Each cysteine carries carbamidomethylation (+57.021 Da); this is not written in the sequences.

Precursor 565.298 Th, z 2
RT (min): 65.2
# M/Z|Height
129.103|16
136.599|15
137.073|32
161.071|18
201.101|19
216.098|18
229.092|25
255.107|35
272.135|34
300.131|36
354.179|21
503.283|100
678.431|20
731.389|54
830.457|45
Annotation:
ion	m/z
y5	503.28
y7	731.39
y8	830.46
b4	229.09
b5	300.13
y1-18	129.10
a5	272.14
First choice: GGGGAVDIPASTK
Chance of being right: 0.90
Share of listed intensity explained: 64%; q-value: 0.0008; Protein: GBF-interacting protein 1 N-terminal domain-containing protein (LOC112286695, A0A2K1K2L4); Position in protein: 6-18; Protein's organism: Physcomitrium patens; Precursor neutral mass: 1128.581 Da; Order not fixed by the main ion series: D7-I8, P9-K13

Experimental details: This sample is of Physcomitrium patens origin. Experimental condition: material: protonema; treatment: low light; mixed genotypes: wild type background (plastid roGFP2 sensor line) and gr1 knockout. Protein digestion was performed with trypsin. Precursors were fragmented using HCD; instrument: Q Exactive.